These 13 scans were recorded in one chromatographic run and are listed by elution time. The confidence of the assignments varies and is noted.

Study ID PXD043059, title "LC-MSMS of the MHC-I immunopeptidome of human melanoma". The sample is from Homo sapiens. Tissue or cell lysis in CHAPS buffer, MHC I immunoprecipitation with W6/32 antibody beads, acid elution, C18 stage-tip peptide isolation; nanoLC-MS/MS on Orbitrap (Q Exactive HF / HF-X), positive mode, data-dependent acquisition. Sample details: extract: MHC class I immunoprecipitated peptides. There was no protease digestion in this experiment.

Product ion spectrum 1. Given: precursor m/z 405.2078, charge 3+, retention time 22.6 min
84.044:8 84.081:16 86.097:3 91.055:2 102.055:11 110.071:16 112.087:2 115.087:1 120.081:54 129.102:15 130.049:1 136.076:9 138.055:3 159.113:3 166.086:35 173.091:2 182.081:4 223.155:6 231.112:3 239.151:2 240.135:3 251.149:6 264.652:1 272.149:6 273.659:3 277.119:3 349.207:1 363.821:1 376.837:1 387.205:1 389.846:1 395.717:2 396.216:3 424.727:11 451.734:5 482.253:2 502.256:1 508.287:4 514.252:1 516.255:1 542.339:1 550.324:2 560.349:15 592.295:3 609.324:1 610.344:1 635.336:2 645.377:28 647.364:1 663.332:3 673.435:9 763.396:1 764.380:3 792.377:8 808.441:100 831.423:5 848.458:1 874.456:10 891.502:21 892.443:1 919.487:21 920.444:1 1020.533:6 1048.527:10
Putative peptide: KQHRPSNAEF (95%)
Precursor error: +1.3 ppm
Peak assignments: {"immonium E-H2O": 84.044, "immonium K-NH3": 84.081, "immonium E": 102.055, "immonium H": 110.071, "immonium R-NH3": 112.087, "b2-H2O²⁺": 120.081, "y1": 166.086, "b2-H2O": 239.151, "b2-NH3": 240.135, "y2-H2O": 277.119, "b7²⁺": 424.727, "b8-NH3²⁺": 451.734, "b9-NH3²⁺": 516.255, "b4": 550.324, "b5": 647.364, "b7-NH3": 831.423, "b7": 848.458, "b8": 919.487, "a9": 1020.533, "b9": 1048.527}

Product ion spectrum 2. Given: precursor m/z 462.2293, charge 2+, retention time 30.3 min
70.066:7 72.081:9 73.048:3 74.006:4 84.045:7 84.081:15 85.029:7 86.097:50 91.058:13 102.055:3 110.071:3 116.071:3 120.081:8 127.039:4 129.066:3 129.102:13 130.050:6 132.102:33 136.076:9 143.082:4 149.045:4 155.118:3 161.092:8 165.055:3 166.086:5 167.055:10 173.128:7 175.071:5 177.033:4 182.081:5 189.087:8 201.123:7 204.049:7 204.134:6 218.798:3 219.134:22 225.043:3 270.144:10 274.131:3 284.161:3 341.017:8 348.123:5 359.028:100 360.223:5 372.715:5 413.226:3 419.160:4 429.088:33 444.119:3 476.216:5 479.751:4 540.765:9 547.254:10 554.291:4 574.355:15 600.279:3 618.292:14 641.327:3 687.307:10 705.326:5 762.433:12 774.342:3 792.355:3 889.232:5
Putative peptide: KAM(ox)EAASSL (90%)
Precursor error: +1.2 ppm
Peak assignments: {"immonium E-H2O": 84.045, "immonium K-NH3": 84.081, "immonium L/I": 86.097, "immonium E": 102.055, "y1": 132.102, "y2-H2O": 201.123, "y2": 219.134, "b5²⁺": 274.131, "int. AM(ox)E": 348.123, "int. AM(ox)EA": 419.160, "b4": 476.216, "b5": 547.254, "b6-CH4SO": 554.291, "b6-H2O": 600.279, "b6": 618.292, "b7-CH4SO": 641.327, "b7-H2O": 687.307, "b7": 705.326, "b8-H2O": 774.342, "b8": 792.355}

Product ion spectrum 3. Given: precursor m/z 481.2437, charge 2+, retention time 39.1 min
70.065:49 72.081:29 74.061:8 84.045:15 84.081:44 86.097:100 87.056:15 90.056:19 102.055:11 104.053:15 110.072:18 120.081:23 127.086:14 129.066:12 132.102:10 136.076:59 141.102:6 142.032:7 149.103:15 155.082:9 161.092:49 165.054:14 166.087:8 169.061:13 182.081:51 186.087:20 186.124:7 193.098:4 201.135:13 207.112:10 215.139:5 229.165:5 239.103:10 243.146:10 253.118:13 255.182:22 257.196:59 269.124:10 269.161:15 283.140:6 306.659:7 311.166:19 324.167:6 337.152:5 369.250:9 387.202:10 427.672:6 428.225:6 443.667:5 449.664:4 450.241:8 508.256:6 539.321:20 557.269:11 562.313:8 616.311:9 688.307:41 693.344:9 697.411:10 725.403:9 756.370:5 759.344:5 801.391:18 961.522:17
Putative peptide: GQNKEMLAA (95%)
Precursor error: +3.1 ppm
Peak assignments: {"immonium E-H2O": 84.045, "immonium K-NH3": 84.081, "immonium L/I": 86.097, "immonium N": 87.056, "y1": 90.056, "immonium E": 102.055, "immonium M": 104.053, "y2": 161.092, "b2-NH3": 169.061, "b2": 186.087, "b4": 428.225, "b5": 557.269, "b6": 688.307, "b7": 801.391}

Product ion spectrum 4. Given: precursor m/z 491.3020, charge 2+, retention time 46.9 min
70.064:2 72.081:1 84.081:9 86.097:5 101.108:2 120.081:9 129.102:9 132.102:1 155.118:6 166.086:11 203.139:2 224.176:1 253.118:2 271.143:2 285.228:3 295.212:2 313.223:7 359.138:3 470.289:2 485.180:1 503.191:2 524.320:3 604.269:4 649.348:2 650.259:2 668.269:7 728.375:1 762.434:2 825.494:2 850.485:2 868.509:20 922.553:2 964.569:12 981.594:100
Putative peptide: RAQRPGLAL (85%) or other (15%)
Precursor error: +1.5 ppm
Peak assignments: {"immonium P": 70.064, "immonium L/I": 86.097, "y1": 132.102, "y2": 203.139, "y5": 470.289, "b6-NH3": 649.348, "b7-NH3": 762.434, "y8": 825.494, "b8": 850.485, "parent": 981.594}
Likely interfering peptide: KIAPGGM(ox)GSF, charge 2, m/z 490.75; its peaks: y1 166.086, y2 253.118, b3 313.223, b6 524.320, y7 668.269, b8 728.375

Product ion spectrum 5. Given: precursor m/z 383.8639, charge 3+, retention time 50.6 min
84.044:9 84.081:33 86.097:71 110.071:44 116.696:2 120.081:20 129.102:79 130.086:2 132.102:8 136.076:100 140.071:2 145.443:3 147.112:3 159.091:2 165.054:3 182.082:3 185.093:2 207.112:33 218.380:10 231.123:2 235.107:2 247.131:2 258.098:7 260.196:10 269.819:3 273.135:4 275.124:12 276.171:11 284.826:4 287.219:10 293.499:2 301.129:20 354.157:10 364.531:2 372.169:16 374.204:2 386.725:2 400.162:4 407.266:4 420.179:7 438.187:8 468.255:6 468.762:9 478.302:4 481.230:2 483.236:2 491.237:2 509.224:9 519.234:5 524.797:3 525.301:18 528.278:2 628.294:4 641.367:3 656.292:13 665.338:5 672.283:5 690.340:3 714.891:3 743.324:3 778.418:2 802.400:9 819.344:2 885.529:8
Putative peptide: none found

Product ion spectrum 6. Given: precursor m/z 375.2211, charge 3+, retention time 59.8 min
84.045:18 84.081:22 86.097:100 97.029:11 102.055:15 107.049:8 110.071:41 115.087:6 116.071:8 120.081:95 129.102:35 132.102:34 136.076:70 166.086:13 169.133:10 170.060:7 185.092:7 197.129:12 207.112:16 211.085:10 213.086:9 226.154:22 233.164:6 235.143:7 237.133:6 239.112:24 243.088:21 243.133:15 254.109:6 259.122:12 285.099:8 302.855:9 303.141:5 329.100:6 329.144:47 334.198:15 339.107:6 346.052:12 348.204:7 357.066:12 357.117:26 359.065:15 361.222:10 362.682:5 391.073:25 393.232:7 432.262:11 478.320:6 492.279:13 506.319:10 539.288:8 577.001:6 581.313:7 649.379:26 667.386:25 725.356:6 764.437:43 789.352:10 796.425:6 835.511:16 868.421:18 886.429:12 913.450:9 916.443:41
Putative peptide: KPRGLDPVEI (85%) or other (15%)
Precursor error: +1.6 ppm
Peak assignments: {"immonium E-H2O": 84.045, "immonium K-NH3": 84.081, "immonium L/I": 86.097, "immonium E": 102.055, "y1": 132.102, "b2": 226.154, "y2-H2O": 243.133, "b6²⁺": 334.198, "b8²⁺": 432.262, "int. PRGLD": 539.288, "b6-H2O": 649.379, "b6": 667.386, "b7": 764.437}

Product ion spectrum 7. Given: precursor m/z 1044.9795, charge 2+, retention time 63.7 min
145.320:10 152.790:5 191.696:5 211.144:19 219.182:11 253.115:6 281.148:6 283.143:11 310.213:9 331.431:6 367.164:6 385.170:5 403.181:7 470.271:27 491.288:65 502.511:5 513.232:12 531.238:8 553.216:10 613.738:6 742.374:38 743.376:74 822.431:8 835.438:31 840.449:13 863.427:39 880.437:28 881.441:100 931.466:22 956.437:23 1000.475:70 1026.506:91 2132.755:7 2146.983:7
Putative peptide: unidentified

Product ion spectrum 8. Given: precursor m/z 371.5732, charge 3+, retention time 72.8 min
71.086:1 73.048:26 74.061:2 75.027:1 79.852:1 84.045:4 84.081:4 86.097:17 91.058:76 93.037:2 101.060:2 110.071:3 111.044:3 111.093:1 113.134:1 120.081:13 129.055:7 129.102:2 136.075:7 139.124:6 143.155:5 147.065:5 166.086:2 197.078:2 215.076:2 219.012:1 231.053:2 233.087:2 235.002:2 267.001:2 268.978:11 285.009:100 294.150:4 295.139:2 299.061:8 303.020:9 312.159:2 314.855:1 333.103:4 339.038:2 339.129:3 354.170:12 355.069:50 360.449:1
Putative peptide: unidentified

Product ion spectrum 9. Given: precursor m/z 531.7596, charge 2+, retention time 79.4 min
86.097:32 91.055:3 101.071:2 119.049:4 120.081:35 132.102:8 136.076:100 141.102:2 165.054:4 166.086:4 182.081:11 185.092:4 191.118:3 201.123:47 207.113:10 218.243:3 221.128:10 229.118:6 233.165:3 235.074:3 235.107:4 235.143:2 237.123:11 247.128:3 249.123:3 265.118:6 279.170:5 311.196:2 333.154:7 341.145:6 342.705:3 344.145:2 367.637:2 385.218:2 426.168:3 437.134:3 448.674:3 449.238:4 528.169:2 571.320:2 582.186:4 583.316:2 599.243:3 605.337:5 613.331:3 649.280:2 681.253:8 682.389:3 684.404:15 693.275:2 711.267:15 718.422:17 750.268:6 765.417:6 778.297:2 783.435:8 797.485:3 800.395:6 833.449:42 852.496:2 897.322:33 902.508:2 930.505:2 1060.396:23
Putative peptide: no reliable match
Some peaks fit a peptide that may have been co-isolated: DIDIRPGLY, charge 2, m/z 531.29; its peaks: y1 182.081, b2 229.118, b3 344.145, y4 449.238, y5 605.337, b5 613.331, y6 718.422, y7 833.449

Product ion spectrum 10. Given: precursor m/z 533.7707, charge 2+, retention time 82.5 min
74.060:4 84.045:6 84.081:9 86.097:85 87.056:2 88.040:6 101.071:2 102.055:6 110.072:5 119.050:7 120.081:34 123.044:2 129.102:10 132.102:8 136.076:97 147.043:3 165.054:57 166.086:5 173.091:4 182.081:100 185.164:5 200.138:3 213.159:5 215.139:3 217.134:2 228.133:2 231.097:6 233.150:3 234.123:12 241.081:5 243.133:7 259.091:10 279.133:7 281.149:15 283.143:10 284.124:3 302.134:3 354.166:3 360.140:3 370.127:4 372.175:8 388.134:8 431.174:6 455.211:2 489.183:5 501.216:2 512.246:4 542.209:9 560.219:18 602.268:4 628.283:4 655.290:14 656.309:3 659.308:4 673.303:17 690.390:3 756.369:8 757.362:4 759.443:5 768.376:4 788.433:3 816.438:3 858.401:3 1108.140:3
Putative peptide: ATEEEILVY (99%)
Precursor error: +3.6 ppm
Peak assignments: {"immonium T": 74.060, "immonium E-H2O": 84.045, "immonium L/I": 86.097, "immonium E": 102.055, "immonium Y": 136.076, "b2": 173.091, "y1": 182.081, "int. LV-CO": 185.164, "int. LV": 213.159, "int. EI-CO": 215.139, "int. TE": 231.097, "int. EE-H2O": 241.081, "int. EI": 243.133, "int. EE": 259.091, "y2": 281.149, "b3-H2O": 284.124, "b3": 302.134, "int. EEI-H2O": 354.166, "int. TEE": 360.140, "int. EEE-H2O": 370.127, "int. EEI": 372.175, "int. EEE": 388.134, "b4": 431.174, "int. TEEE": 489.183, "int. EEEI": 501.216, "b5-H2O": 542.209, "b5": 560.219, "b6-H2O": 655.290, "b6": 673.303, "b7-H2O": 768.376}

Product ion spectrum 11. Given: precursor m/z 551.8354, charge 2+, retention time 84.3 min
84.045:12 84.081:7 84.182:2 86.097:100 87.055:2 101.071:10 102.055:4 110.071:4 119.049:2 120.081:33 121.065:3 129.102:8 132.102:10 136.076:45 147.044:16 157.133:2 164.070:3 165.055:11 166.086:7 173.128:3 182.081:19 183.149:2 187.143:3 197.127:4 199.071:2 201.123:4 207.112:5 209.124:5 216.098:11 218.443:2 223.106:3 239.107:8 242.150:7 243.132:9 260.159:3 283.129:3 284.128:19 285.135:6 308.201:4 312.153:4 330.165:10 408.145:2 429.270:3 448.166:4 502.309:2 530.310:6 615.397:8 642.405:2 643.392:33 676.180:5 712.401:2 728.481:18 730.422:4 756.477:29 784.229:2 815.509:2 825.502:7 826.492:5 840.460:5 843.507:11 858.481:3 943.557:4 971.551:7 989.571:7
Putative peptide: IPRYIISQL (95%)
Precursor error: +1.5 ppm
Peak assignments: {"immonium Q-NH3": 84.045, "immonium L/I": 86.097, "immonium Q": 101.071, "y1": 132.102, "immonium Y": 136.076, "int. IS-CO": 173.128, "a2": 183.149, "int. IS": 201.123, "int. SQ": 216.098, "y2-H2O": 242.150, "y2-NH3": 243.132, "y2": 260.159, "y3-NH3": 330.165, "b4": 530.310, "a5": 615.397, "b5": 643.392, "a6": 728.481, "int. PRYIIS": 730.422, "b6": 756.477, "a7": 815.509, "b7-H2O": 825.502, "b7-NH3": 826.492, "b7": 843.507, "b8": 971.551, "y8": 989.571}

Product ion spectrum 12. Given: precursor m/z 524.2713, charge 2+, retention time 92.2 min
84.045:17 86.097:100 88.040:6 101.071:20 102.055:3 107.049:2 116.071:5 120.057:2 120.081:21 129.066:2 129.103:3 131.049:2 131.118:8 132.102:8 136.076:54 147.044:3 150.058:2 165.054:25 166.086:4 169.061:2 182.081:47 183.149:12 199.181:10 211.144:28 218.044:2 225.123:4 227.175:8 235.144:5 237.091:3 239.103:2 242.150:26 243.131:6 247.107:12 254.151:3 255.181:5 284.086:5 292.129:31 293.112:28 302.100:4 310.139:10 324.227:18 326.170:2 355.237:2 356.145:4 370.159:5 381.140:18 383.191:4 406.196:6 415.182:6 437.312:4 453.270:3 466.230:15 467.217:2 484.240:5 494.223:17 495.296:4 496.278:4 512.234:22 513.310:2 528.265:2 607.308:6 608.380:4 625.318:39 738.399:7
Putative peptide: EGDPLILQY (95%)
Precursor error: -0.4 ppm
Peak assignments: {"immonium E-H2O": 84.045, "immonium L/I": 86.097, "immonium D": 88.040, "immonium Q": 101.071, "a1": 102.055, "immonium Y": 136.076, "b2-H2O": 169.061, "y1": 182.081, "int. PL-CO": 183.149, "int. LI-CO": 199.181, "int. PL": 211.144, "int. LI": 227.175, "int. LQ": 242.150, "b3-H2O": 284.086, "y2-H2O": 292.129, "y2-NH3": 293.112, "b3": 302.100, "y2": 310.139, "int. PLI": 324.227, "int. DPL": 326.170, "b4-H2O": 381.140, "int. GDPL": 383.191, "y3-NH3": 406.196, "int. PLIL": 437.312, "a5": 484.240, "b5-H2O": 494.223, "b5": 512.234, "b6-H2O": 607.308, "b6": 625.318, "b7": 738.399}

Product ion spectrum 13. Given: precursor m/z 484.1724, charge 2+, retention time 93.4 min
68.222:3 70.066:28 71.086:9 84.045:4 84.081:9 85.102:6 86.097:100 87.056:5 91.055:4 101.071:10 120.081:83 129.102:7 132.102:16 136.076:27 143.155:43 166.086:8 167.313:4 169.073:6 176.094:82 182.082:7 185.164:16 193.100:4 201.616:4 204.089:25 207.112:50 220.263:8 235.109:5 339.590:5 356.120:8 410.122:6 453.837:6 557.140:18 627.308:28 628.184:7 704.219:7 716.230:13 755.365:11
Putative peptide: no confident match